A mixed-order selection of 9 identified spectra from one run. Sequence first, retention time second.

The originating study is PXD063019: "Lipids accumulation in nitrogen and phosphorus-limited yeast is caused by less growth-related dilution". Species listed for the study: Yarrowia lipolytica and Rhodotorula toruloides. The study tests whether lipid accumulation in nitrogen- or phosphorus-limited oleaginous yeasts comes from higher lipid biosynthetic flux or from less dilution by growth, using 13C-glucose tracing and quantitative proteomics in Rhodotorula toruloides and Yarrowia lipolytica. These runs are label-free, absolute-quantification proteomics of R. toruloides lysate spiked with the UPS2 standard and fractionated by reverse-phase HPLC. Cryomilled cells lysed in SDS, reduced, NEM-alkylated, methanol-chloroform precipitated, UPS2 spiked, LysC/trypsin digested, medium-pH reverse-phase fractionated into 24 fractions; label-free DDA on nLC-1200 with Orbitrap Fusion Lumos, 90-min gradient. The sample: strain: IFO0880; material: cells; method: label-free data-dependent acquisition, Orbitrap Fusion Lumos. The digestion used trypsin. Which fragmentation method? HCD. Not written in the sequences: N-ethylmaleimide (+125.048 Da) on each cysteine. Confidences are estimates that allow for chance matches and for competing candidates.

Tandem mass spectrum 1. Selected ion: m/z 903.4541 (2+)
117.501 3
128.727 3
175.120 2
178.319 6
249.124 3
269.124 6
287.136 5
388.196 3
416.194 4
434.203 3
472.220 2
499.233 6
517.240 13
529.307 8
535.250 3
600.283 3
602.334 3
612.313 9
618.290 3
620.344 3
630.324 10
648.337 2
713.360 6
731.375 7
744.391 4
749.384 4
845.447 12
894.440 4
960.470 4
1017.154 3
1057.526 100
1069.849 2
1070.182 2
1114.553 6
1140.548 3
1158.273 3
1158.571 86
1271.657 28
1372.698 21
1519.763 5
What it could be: {"AGGTFTITPDTTNPSLGR": "99%"}
Peak labels:
117.501 3 n/a
128.727 3 n/a
175.120 2 y1
178.319 6 n/a
249.124 3 internal-TF
269.124 6 b4-18
287.136 5 b4
388.196 3 n/a
416.194 4 b5-18
434.203 3 b5
472.220 2 y9-17^2+
499.233 6 n/a
517.240 13 b6-18
529.307 8 y5
535.250 3 b6
600.283 3 n/a
602.334 3 n/a
612.313 9 n/a
618.290 3 n/a
620.344 3 a7
630.324 10 b7-18
648.337 2 b7
713.360 6 n/a
731.375 7 b8-18
744.391 4 y7
749.384 4 b8
845.447 12 y8
894.440 4 prec-18^2+
960.470 4 y9
1017.154 3 n/a
1057.526 100 y10
1069.849 2 n/a
1070.182 2 n/a
1114.553 6 n/a
1140.548 3 y11-18
1158.273 3 n/a
1158.571 86 y11
1271.657 28 y12
1372.698 21 y13
1519.763 5 y14
Eluted at 57.8 min

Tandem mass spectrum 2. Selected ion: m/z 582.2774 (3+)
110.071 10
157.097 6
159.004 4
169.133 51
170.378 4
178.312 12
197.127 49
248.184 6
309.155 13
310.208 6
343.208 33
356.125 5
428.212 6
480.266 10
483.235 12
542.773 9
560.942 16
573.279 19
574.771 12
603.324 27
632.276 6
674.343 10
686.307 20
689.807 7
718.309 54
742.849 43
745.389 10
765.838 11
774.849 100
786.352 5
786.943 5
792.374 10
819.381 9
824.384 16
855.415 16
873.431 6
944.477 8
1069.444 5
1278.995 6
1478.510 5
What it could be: {"PVIGDDGM[+15.9949]AQAGHHPAR": "99%"}
Peak labels:
110.071 10 Imm-H
157.097 6 n/a
159.004 4 n/a
169.133 51 a2
170.378 4 n/a
178.312 12 n/a
197.127 49 b2
248.184 6 n/a
309.155 13 n/a
310.208 6 b3
343.208 33 y3
356.125 5 n/a
428.212 6 n/a
480.266 10 y4
483.235 12 n/a
542.773 9 y11-64^2+
560.942 16 prec-64^3+
573.279 19 n/a
574.771 12 y11^2+
603.324 27 n/a
632.276 6 y12^2+
674.343 10 y6
686.307 20 y14-64^2+
689.807 7 y13^2+
718.309 54 y14^2+
742.849 43 y15-64^2+
745.389 10 y7
765.838 11 y15-18^2+
774.849 100 y15^2+
786.352 5 n/a
786.943 5 n/a
792.374 10 n/a
819.381 9 n/a
824.384 16 y16^2+
855.415 16 n/a
873.431 6 y8
944.477 8 y9
1069.444 5 n/a
1278.995 6 n/a
1478.510 5 n/a
Eluted at 18.6 min

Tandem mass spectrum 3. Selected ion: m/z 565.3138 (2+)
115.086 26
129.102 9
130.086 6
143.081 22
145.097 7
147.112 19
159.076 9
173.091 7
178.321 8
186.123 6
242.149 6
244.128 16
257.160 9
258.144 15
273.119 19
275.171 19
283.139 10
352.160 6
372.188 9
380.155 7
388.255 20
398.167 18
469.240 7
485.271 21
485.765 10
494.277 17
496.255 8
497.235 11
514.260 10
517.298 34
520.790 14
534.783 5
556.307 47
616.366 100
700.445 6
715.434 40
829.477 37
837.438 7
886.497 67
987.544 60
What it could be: {"AATGNVVEIQK": "99%"}
Peak labels:
115.086 26 a2
129.102 9 y1-18
130.086 6 y1-17
143.081 22 b2
145.097 7 internal-AT-28
147.112 19 y1
159.076 9 internal-TG
173.091 7 internal-AT
178.321 8 n/a
186.123 6 n/a
242.149 6 internal-IQ
244.128 16 b3
257.160 9 y2-18
258.144 15 y2-17
273.119 19 internal-TGN
275.171 19 y2
283.139 10 b4-18
352.160 6 n/a
372.188 9 internal-TGNV
380.155 7 n/a
388.255 20 y3
398.167 18 b5-17
469.240 7 n/a
485.271 21 y9-18^2+
485.765 10 y9-17^2+
494.277 17 y9^2+
496.255 8 b6-18
497.235 11 b6-17
514.260 10 b6
517.298 34 y4
520.790 14 y10-18^2+
534.783 5 n/a
556.307 47 prec-18^2+
616.366 100 y5
700.445 6 n/a
715.434 40 y6
829.477 37 y7
837.438 7 b9-18
886.497 67 y8
987.544 60 y9
Eluted at 32.0 min

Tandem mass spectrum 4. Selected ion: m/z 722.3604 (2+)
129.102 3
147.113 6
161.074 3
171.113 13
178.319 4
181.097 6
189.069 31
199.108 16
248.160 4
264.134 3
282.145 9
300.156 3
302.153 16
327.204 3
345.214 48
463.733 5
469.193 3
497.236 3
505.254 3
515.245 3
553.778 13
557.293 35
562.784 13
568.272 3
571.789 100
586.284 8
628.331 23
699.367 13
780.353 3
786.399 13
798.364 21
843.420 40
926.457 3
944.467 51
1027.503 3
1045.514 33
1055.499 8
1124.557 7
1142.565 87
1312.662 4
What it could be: {"MGLPTTGSAAPDPTK": "99%"}
Peak labels:
129.102 3 y1-18
147.113 6 y1
161.074 3 a2
171.113 13 internal-GL
178.319 4 n/a
181.097 6 internal-PT-18
189.069 31 b2
199.108 16 internal-PT
248.160 4 y2
264.134 3 n/a
282.145 9 internal-PTT-18
300.156 3 internal-PTT
302.153 16 b3
327.204 3 y3-18
345.214 48 y3
463.733 5 y10-18^2+
469.193 3 n/a
497.236 3 n/a
505.254 3 n/a
515.245 3 internal-PTTGSA
553.778 13 n/a
557.293 35 y5
562.784 13 y12-18^2+
568.272 3 n/a
571.789 100 y12^2+
586.284 8 n/a
628.331 23 y6
699.367 13 y7
780.353 3 n/a
786.399 13 y8
798.364 21 n/a
843.420 40 y9
926.457 3 y10-18
944.467 51 y10
1027.503 3 y11-18
1045.514 33 y11
1055.499 8 n/a
1124.557 7 y12-18
1142.565 87 y12
1312.662 4 y14
Eluted at 52.8 min

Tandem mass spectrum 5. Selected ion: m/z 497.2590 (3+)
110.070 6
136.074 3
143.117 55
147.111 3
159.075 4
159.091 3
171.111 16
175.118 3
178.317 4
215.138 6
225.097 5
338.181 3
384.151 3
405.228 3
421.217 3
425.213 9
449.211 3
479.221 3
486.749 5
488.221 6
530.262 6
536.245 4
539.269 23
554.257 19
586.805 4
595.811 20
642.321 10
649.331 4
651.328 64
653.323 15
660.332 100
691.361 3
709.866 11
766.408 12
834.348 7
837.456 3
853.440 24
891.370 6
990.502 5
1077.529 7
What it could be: {"AVELSHSLVESYR": "99%"}
Peak labels:
110.070 6 Imm-H
136.074 3 Imm-Y
143.117 55 a2
147.111 3 n/a
159.075 4 n/a
159.091 3 n/a
171.111 16 b2
175.118 3 y1
178.317 4 n/a
215.138 6 n/a
225.097 5 internal-SH
338.181 3 y2
384.151 3 n/a
405.228 3 n/a
421.217 3 n/a
425.213 9 y3
449.211 3 n/a
479.221 3 n/a
486.749 5 y8-18^2+
488.221 6 n/a
530.262 6 y9-18^2+
536.245 4 y4-18
539.269 23 y9^2+
554.257 19 y4
586.805 4 y10-18^2+
595.811 20 y10^2+
642.321 10 n/a
649.331 4 b12-18^2+
651.328 64 y11-18^2+
653.323 15 y5
660.332 100 y11^2+
691.361 3 n/a
709.866 11 y12^2+
766.408 12 y6
834.348 7 n/a
837.456 3 n/a
853.440 24 y7
891.370 6 n/a
990.502 5 y8
1077.529 7 y9
Eluted at 46.3 min

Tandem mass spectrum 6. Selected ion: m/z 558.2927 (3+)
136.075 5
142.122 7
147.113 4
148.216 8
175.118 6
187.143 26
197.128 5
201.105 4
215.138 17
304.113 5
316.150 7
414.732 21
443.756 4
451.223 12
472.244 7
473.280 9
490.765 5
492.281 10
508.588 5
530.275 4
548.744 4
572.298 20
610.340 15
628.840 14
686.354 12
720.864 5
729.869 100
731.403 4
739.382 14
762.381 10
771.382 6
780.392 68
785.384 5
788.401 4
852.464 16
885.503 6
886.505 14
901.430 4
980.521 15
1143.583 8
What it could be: {"ITSDLYQLEHGQLR": "99%"}
Peak labels:
136.075 5 Imm-Y
142.122 7 n/a
147.113 4 n/a
148.216 8 n/a
175.118 6 y1
187.143 26 a2
197.128 5 b2-18
201.105 4 n/a
215.138 17 b2
304.113 5 internal-TSD
316.150 7 internal-SDL
414.732 21 n/a
443.756 4 n/a
451.223 12 n/a
472.244 7 n/a
473.280 9 y4
490.765 5 y8^2+
492.281 10 n/a
508.588 5 n/a
530.275 4 b5
548.744 4 n/a
572.298 20 y9^2+
610.340 15 y5
628.840 14 y10^2+
686.354 12 y11^2+
720.864 5 y12-18^2+
729.869 100 y12^2+
731.403 4 n/a
739.382 14 y6
762.381 10 n/a
771.382 6 y13-18^2+
780.392 68 y13^2+
785.384 5 n/a
788.401 4 n/a
852.464 16 y7
885.503 6 n/a
886.505 14 n/a
901.430 4 n/a
980.521 15 y8
1143.583 8 y9
Eluted at 54.9 min

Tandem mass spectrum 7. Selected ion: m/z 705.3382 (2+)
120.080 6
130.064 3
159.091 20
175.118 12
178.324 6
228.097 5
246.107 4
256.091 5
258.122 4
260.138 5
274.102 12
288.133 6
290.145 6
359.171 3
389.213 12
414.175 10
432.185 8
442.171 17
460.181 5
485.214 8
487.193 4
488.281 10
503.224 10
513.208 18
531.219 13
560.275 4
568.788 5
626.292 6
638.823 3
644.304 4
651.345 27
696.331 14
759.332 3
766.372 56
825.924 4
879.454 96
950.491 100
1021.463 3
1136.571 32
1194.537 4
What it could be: {"N[+0.9840]GTWALDYVVDR": "99%"}
Peak labels:
120.080 6 n/a
130.064 3 n/a
159.091 20 Imm-W
175.118 12 y1
178.324 6 n/a
228.097 5 n/a
246.107 4 a3
256.091 5 b3-18
258.122 4 internal-WA
260.138 5 internal-TW-28
274.102 12 b3
288.133 6 internal-TW
290.145 6 y2
359.171 3 internal-TWA
389.213 12 y3
414.175 10 n/a
432.185 8 a4
442.171 17 b4-18
460.181 5 b4
485.214 8 n/a
487.193 4 n/a
488.281 10 y4
503.224 10 a5
513.208 18 b5-18
531.219 13 b5
560.275 4 y9-17^2+
568.788 5 y9^2+
626.292 6 b6-18
638.823 3 y11-18^2+
644.304 4 b6
651.345 27 y5
696.331 14 prec-18^2+
759.332 3 b7
766.372 56 y6
825.924 4 n/a
879.454 96 y7
950.491 100 y8
1021.463 3 b9
1136.571 32 y9
1194.537 4 n/a
Eluted at 80.0 min

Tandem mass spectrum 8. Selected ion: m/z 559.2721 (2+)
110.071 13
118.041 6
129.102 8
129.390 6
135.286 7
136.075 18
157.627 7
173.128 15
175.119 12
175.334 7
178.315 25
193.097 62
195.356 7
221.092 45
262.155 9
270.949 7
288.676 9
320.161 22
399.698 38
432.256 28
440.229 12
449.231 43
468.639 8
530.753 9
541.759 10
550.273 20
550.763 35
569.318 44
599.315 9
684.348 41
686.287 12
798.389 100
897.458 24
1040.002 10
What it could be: {"GYVNN[+0.9840]HGLSR": "98%"}
Peak labels:
110.071 13 Imm-H
118.041 6 n/a
129.102 8 n/a
129.390 6 n/a
135.286 7 n/a
136.075 18 Imm-Y
157.627 7 n/a
173.128 15 n/a
175.119 12 y1
175.334 7 n/a
178.315 25 n/a
193.097 62 a2
195.356 7 n/a
221.092 45 b2
262.155 9 y2
270.949 7 n/a
288.676 9 n/a
320.161 22 b3
399.698 38 y7^2+
432.256 28 y4
440.229 12 y8-18^2+
449.231 43 y8^2+
468.639 8 n/a
530.753 9 n/a
541.759 10 n/a
550.273 20 prec-18^2+
550.763 35 prec-17^2+
569.318 44 y5
599.315 9 n/a
684.348 41 y6
686.287 12 b6
798.389 100 y7
897.458 24 y8
1040.002 10 n/a
Eluted at 22.2 min

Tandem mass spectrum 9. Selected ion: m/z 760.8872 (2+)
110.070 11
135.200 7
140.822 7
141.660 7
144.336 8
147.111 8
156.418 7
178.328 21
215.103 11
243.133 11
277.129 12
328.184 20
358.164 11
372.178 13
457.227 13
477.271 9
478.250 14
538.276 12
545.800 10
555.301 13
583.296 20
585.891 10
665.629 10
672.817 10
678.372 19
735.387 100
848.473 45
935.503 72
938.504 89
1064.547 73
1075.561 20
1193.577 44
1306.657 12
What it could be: {"VDLEESIGTVETTK": "99%"}
Peak labels:
110.070 11 n/a
135.200 7 n/a
140.822 7 n/a
141.660 7 n/a
144.336 8 n/a
147.111 8 y1
156.418 7 n/a
178.328 21 n/a
215.103 11 b2
243.133 11 internal-LE
277.129 12 n/a
328.184 20 b3
358.164 11 n/a
372.178 13 internal-LEE
457.227 13 b4
477.271 9 n/a
478.250 14 y4
538.276 12 n/a
545.800 10 n/a
555.301 13 n/a
583.296 20 n/a
585.891 10 n/a
665.629 10 n/a
672.817 10 n/a
678.372 19 y6
735.387 100 y7
848.473 45 y8
935.503 72 y9
938.504 89 n/a
1064.547 73 y10
1075.561 20 n/a
1193.577 44 y11
1306.657 12 y12
Eluted at 56.6 min